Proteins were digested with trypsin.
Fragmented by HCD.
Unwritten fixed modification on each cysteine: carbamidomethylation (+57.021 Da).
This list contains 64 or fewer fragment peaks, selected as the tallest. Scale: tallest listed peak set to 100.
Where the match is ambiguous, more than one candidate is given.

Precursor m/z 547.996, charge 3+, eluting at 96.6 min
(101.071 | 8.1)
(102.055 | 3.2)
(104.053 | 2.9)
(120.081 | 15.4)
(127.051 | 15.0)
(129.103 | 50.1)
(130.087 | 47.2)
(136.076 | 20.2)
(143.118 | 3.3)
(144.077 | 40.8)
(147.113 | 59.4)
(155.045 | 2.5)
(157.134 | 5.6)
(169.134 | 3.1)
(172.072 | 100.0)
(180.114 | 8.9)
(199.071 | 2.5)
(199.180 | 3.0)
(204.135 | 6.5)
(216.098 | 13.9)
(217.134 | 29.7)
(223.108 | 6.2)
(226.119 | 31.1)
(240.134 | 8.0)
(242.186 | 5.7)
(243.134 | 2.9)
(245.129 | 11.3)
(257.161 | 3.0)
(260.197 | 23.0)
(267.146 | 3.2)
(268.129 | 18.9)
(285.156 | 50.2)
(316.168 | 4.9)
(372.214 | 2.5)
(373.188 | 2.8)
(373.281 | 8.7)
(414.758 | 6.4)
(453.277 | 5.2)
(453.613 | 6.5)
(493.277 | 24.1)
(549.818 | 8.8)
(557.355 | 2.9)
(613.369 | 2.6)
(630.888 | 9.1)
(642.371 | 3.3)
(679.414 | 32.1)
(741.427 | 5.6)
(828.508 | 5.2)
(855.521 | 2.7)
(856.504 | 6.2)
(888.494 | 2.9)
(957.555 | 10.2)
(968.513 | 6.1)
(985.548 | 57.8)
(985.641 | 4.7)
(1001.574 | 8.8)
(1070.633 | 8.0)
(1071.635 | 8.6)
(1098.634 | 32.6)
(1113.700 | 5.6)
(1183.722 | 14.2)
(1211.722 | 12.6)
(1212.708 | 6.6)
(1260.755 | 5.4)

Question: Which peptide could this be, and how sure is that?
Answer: NGIPFQLRTIELLK - very high

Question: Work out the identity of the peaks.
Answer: 172.072: b2+ | 147.113: y1+ | 285.156: b3+ | 129.103: y1-H2O+ | 130.087: y1-NH3+ | 144.077: a2+ | 679.414: y11++ | 217.134: internal PF-CO | 260.197: y2+ | 268.129: b3-NH3+ | 120.081: F immonium | 245.129: internal PF | 630.888: y10++ | 373.281: y3+ | 101.071: Q immonium | 453.613: y11+++ M+1 | 242.186: y2-H2O+ | 1113.700: y9+ | 453.277: y11+++ | 985.641: y8+ | 642.371: internal PFQLR | 267.146: b3-H2O+ | 102.055: E immonium | 257.161: a3+ | 243.134: internal IE | 557.355: y9++ | 373.188: internal PFQ | 155.045: b2-NH3+